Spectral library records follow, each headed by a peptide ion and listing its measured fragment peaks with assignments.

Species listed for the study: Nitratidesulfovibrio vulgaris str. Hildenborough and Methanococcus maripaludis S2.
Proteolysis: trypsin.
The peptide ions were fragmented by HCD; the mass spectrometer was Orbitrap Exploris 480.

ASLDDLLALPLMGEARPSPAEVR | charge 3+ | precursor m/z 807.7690
100.504   2.25
101.071   4.18
102.056   2.54 [E immonium]
110.072   2.96
120.081   8.01
129.103   9.11
136.076   5.58
147.114   2.41
157.134   6.07 [internal LA-CO]
159.077   4.77 [b2]
173.129   2.40 [internal SL-CO]
175.120   7.59 [y1]
183.150   6.00 [internal LP-CO]
185.130   5.40 [internal LA]
185.166   2.65
196.145   11.55
199.181   2.95 [internal LL-CO]
201.125   5.47 [internal SL]
211.145   6.10 [internal LP]
224.140   10.99
227.176   3.16 [internal LL]
229.120   4.75 [internal LD]
254.151   6.56 [b3-H2O]
272.163   2.81 [b3]
274.189   12.19 [y2]
298.177   4.11
300.157   2.77 [internal AEV]
316.151   4.25 [internal SLD]
342.202   2.45 [internal DLL]
344.146   10.16 [internal LDD]
349.191   2.33
387.186   4.97 [b4]
413.169   3.79
431.177   4.71 [internal SLDD]
455.253   2.19
457.230   3.80 [internal LDDL]
459.211   3.09
484.203   6.17 [b5-H2O]
484.329   7.56
491.776   4.25 [y9²⁺]
502.217   8.24 [b5]
518.299   2.52
526.246   5.78
528.270   4.50
544.262   2.46
569.293   3.41
570.281   5.53
571.300   2.72
579.284   2.69
587.306   3.58 [a6]
597.288   9.39 [b6-H2O]
615.301   7.93 [b6]
639.339   3.03
641.341   2.79
644.359   3.32
648.409   2.51
678.361   2.60
686.339   2.31
710.369   4.89 [b7-H2O]
728.387   4.50 [b7]
746.886   3.38 [y14-NH3²⁺]
747.388   3.79 [y14-NH3²⁺ M+1]
749.395   2.87
755.400   76.76 [y7]
756.891   3.90
771.394   2.29
781.411   2.65 [b8-H2O]
790.398   2.46
799.427   6.81 [b8]
802.414   2.39
803.431   3.20 [y15-NH3²⁺]
811.942   45.07 [y15²⁺]
847.461   100.00 [y16²⁺]
855.456   2.30
857.917   3.60
858.409   5.18
872.494   2.60
895.460   7.37
898.506   2.39
904.005   60.84 [y17²⁺]
914.472   2.72
955.522   6.23
960.543   15.77 [y18²⁺]
962.023   2.36
967.585   14.83
990.571   2.90
1018.062   14.66 [y19²⁺]
1065.555   2.33 [b21-H2O²⁺]
1075.577   18.21 [y20²⁺]
1080.650   2.90
1118.589   4.48
1132.106   2.67 [y21²⁺]
1151.578   2.64 [y11-NH3]
1180.600   2.81
1181.656   2.52
1205.619   8.06
1236.608   3.61
1391.860   11.23
1405.730   4.64
1420.738   2.23
Chance of being right: 99%

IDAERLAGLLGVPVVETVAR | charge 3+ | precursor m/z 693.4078
102.055   3.13 [E immonium]
104.053   2.28
110.072   2.80
120.081   9.52
129.103   12.93
136.076   5.54
143.118   4.07 [internal GL-CO]
147.113   3.34
157.134   1.40 [internal LA-CO]
159.078   1.29
159.093   1.77
169.134   13.20 [internal VP-CO]
171.113   3.78 [internal GL]
173.129   2.65
175.120   4.21 [y1]
183.114   1.36
185.130   1.25 [internal LA]
197.130   11.43 [internal VP]
199.182   2.29
201.087   1.34 [internal AE]
201.124   3.46 [a2]
215.139   1.22
229.120   4.30 [b2]
242.152   1.31 [internal LAG]
245.133   1.36
284.198   1.27 [internal GLL]
296.198   2.86 [internal VPV]
300.156   1.94 [b3]
345.189   1.38
346.195   2.64
373.187   1.27
413.726   2.62 [b8²⁺]
425.245   1.76
435.758   38.43 [y8²⁺]
446.276   4.72 [y4]
456.271   7.15
470.268   4.13 [b9²⁺]
485.280   1.26
497.291   1.39
498.779   3.31
508.273   1.35
512.810   2.61
526.281   1.31
541.320   2.77
555.321   2.59 [b11²⁺]
557.309   1.25 [y5-H2O]
575.318   10.46 [y5]
576.330   1.55
585.297   1.21 [b5]
589.334   2.44
590.853   1.74
623.266   2.11
674.386   29.52 [y6]
684.369   1.51
687.022   1.34
688.381   1.21
702.411   1.34
711.413   1.31
727.891   1.31
730.439   1.66
769.400   2.76
773.460   10.72 [y7]
774.447   2.53
796.424   1.32
807.429   1.30
815.494   2.24
824.462   2.43
826.448   10.79 [b8]
853.478   2.76 [y8-NH3]
855.550   10.01
867.454   1.52
869.440   1.34
870.508   100.00 [y8]
881.518   2.99 [y17-NH3²⁺]
883.457   2.14
886.442   1.34
911.536   1.32 [a9]
925.497   1.27
925.944   1.24
939.532   18.13 [b9]
944.534   3.27
952.600   1.62
969.565   1.46 [y9]
970.556   1.74
983.063   1.44 [y19²⁺]
986.597   1.48
996.548   8.52
998.509   1.40
1024.594   1.21
1026.595   9.59 [y10]
1050.496   1.70
1052.611   3.36 [b10]
1057.603   2.05
1095.631   3.97
1107.052   1.69
1109.636   38.89 [b11]
1139.658   1.43
1180.710   13.23 [a12]
1186.656   2.99
1208.706   24.16 [b12]
Chance of being right: 99%